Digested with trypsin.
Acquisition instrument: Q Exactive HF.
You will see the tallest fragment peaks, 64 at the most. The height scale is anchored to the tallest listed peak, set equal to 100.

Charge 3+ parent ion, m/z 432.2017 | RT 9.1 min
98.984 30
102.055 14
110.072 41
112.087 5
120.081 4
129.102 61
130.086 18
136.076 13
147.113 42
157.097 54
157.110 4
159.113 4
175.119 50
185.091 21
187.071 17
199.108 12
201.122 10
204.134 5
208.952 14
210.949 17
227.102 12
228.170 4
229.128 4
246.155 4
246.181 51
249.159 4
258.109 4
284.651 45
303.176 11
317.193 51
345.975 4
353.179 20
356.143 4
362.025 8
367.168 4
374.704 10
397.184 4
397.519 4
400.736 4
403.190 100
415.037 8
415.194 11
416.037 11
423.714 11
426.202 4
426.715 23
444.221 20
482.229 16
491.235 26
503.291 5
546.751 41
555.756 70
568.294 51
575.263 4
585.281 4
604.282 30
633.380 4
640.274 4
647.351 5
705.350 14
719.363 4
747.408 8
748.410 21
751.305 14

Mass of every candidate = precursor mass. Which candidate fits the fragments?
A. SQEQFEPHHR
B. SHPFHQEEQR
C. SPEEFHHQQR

Answer: C
For the b and y ions, the match counts are 2 for A, 3 for B and 11 for C.

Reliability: 0.99
What each peak is:
102.055	immonium E
110.072	immonium H
112.087	immonium R-NH3
120.081	immonium F
157.097	a2
157.110	y1-H2O
175.119	y1
185.091	b2
199.108	int PE-CO
227.102	int PE
284.651	y4++
303.176	y2
353.179	y5++
356.143	int PEE
403.190	y9+++
426.202	precursor-H2O+++
426.715	y6++
482.229	y7-H2O++
491.235	y7++
546.751	y8-H2O++
555.756	y8++
568.294	y4
604.282	y9++
640.274	int PEEFH
705.350	y5